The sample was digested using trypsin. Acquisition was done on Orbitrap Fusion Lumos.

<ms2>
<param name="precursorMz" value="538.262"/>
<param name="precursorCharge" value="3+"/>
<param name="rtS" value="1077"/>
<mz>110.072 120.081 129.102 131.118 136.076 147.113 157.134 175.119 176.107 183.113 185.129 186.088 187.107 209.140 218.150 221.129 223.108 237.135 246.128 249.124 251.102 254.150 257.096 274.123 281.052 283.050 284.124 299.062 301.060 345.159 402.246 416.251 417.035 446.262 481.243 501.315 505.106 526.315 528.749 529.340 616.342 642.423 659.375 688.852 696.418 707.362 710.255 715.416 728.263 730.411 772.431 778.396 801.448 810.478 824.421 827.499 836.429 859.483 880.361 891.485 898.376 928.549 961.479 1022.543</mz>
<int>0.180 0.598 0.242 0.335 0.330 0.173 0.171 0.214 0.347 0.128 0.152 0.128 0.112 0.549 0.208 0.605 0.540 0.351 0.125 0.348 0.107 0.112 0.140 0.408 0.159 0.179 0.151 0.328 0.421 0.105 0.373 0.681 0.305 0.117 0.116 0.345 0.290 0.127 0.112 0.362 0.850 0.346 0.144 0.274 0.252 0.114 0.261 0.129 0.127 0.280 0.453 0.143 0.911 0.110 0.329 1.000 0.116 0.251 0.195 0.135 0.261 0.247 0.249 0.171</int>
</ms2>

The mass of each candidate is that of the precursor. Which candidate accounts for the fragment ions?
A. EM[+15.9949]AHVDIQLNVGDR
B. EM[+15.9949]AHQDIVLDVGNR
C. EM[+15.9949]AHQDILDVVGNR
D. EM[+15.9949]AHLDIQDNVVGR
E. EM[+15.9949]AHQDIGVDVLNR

E - EM[+15.9949]AHQDIGVDVLNR. Matches among the b and y ions: 1 for A, 3 for B, 3 for C, 1 for D and 8 for E.

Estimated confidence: high
Annotation: 616.34 y5+, 772.43 y7+, 402.25 y3+, 501.32 y4+, 710.26 b6-H2O+, 898.38 b8+, 175.12 y1+, 880.36 b8-H2O+, 110.07 imm. H, 284.12 b3-CH4SO+, 715.42 y6+, 728.26 b6+